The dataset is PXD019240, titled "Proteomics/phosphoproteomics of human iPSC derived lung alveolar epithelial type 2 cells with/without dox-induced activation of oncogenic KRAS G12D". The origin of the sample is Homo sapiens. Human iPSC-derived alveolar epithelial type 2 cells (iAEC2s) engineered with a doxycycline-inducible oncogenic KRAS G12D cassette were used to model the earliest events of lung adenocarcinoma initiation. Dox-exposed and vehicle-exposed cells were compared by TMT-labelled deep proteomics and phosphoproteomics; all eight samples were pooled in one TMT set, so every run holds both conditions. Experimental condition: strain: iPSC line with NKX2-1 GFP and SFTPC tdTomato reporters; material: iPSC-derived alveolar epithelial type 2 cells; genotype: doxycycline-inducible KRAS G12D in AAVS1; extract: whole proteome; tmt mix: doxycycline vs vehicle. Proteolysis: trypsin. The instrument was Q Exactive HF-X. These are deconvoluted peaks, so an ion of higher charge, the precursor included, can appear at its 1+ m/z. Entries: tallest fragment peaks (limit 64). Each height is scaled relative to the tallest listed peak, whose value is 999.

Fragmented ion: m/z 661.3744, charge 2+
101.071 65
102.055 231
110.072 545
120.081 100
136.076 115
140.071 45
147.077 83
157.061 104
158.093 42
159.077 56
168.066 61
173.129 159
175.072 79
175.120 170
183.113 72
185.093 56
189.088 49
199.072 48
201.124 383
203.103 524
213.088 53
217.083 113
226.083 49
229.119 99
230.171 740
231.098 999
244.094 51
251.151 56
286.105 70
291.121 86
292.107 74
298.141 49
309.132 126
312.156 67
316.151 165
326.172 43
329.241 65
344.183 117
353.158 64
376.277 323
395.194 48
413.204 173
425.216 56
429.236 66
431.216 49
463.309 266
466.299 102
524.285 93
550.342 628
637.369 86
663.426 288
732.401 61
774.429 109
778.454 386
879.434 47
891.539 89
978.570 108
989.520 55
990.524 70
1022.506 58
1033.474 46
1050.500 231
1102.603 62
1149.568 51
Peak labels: imm(E) at 102.055, int(SS-28) at 147.077, int(SS-18) at 157.061, int(LS-28) at 173.129, int(SS) at 175.072, int(LS-18) at 183.113, int(LS) at 201.124, a2 at 203.103, b2-18 at 213.088, int(ID) at 229.119, whole tag at 230.171, b2 at 231.098, int(SID-18) at 298.141, int(SID) at 316.151, b3-18 at 326.172, b3 at 344.183, y1 at 376.277, b4-18 at 413.204, int(LSID) at 429.236, b4 at 431.216, y2 at 463.309, y3 at 550.342, y4 at 663.426, y5 at 778.454, y6 at 891.539, y7 at 978.570
Candidate sequences:
1. TELSIDISSK(+229.16) [99%]
Share of listed intensity explained: 65%
Cleavages seen: 8 of 9
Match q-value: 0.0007
Protein: Septin-9 (SEPTIN9, Q9UHD8)
Observed mass: 1320.734 Da
Stretches of unproven order: T1-E2